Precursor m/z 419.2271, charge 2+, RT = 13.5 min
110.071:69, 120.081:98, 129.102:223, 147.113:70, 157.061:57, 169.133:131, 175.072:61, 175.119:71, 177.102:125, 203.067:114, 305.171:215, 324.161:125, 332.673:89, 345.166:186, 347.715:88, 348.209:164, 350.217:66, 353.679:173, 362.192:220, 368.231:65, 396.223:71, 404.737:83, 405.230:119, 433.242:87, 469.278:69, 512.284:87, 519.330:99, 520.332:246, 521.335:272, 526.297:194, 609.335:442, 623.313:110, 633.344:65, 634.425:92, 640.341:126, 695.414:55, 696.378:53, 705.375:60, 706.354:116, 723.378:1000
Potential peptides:
1. GFTVTANK 0.90
Modifications: none | Explained intensity: 10% | Bonds covered: 2 of 7 | Species: Akkermansia muciniphila | Measured neutral mass: 836.440 Da | Order not fixed by the main ion series: G1-V4, T5-N7
Ions assigned:
120.08 immonium F
129.10 y1-H2O
147.11 y1
177.10 a2
433.24 y4

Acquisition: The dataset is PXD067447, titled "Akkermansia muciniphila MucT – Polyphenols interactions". The specimen is from Akkermansia muciniphila ATCC BAA-835. Conditions of this sample: strain: MucT (ATCC BAA-835); material: cells; medium: basal medium; treatment: vehicle control; time: 21 h. The digesting enzyme was trypsin. Instrument and fragmentation method: Orbitrap Exploris 480, HCD.